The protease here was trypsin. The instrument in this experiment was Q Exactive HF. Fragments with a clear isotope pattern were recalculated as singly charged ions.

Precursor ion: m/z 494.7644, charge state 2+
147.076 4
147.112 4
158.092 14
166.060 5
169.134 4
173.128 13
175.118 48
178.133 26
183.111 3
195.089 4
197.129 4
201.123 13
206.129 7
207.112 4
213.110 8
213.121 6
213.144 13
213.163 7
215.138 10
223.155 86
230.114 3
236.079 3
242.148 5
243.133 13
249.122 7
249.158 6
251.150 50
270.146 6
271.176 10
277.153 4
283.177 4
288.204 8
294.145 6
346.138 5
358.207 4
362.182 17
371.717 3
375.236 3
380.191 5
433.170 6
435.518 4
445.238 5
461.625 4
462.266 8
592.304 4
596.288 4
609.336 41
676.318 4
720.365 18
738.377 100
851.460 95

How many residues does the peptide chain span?
It contains 8 residues.

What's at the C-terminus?
R (arginine).

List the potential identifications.
1. HLEFSSLR, 0.99

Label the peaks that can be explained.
{"158.092": "y1-NH3", "173.128": "internal SL-CO", "175.118": "y1", "183.111": "internal SL-H2O", "201.123": "internal SL", "215.138": "internal LE-CO", "223.155": "a2", "243.133": "internal LE", "251.150": "b2", "271.176": "y2-NH3", "288.204": "y2", "358.207": "y3-NH3", "362.182": "b3-H2O", "375.236": "y3", "380.191": "b3", "445.238": "y4-NH3", "462.266": "y4", "592.304": "y5-NH3", "596.288": "b5-H2O", "609.336": "y5", "720.365": "y6-H2O", "738.377": "y6", "851.460": "y7"}

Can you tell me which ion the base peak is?
The ion observed at m/z 738.377 is y6. It represents the last 6 residues (EFSSLR), charge 1+.

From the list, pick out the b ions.
b2 and b3.

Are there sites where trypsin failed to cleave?
Missed sites: 0.

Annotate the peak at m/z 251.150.
The annotation at m/z 251.150 is b2, which stands for the first 2 residues (HL), charge 1+.